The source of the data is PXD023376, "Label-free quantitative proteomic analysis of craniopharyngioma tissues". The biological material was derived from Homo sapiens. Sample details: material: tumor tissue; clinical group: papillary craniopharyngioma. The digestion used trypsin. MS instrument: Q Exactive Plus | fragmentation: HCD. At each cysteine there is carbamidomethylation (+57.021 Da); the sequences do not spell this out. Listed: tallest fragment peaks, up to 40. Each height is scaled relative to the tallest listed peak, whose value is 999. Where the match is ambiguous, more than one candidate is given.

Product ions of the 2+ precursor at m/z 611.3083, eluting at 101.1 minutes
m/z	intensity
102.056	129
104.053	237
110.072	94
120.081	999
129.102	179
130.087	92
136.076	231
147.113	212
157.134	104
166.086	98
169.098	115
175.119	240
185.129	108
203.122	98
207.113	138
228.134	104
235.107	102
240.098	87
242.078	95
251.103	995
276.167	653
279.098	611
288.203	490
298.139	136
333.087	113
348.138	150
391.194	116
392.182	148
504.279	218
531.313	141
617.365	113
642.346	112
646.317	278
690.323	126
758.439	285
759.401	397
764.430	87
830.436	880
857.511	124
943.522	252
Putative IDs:
1. DYIALNEDLR 95%
Error: -1.4 ppm
Bonds covered: 6 of 9
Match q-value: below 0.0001
Assignments:
102.056: imm E
136.076: imm Y
157.134: internal IA-28
175.119: y1
185.129: internal IA
228.134: internal LN
251.103: a2
279.098: b2
288.203: y2
392.182: b3
646.317: y5
759.401: y6
830.436: y7
943.522: y8